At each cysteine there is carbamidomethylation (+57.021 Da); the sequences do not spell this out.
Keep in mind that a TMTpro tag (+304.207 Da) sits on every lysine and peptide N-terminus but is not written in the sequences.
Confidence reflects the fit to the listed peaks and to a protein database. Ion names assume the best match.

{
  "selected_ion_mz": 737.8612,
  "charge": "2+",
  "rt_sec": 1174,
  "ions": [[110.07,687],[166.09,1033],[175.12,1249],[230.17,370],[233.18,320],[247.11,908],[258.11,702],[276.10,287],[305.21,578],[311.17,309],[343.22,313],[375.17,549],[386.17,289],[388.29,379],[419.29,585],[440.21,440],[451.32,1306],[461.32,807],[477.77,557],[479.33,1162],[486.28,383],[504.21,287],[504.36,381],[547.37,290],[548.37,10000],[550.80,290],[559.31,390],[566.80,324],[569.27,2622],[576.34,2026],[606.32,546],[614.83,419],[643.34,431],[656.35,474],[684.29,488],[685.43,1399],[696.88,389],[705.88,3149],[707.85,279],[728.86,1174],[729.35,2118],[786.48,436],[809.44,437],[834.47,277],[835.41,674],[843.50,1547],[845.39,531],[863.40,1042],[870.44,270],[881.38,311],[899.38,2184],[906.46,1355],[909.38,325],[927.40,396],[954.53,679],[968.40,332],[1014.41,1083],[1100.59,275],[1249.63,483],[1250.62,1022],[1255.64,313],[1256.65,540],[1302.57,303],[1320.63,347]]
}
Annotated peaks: 175.12 [y1 +R] | 569.27 [y5] | 684.29 [y6 +D] | 899.38 [y8 +SQ] | 1014.41 [y9 +D] | 461.32 [b1 +R] | 576.34 [b2 +D] | 906.46 [b5 +SQD] | 881.38 [y8-18] | 559.31 [b2-17] | 728.86 [precursor-18^2] | 729.35 [precursor-17^2] | 305.21 [tag ion]
Peptide matches:
  RDSQDGSSYR (prob. 0.98)
Mods: only the fixed ones
Calculated monoisotopic mass: 1473.7133 Da
Explained intensity: 29%
Bond coverage: 5 of 9
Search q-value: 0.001
Taxon: Homo sapiens
Neutral mass: 1473.708 Da

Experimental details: Source organism: Homo sapiens. The protease here was trypsin. MS/MS on Orbitrap Exploris 480, fragmentation by HCD.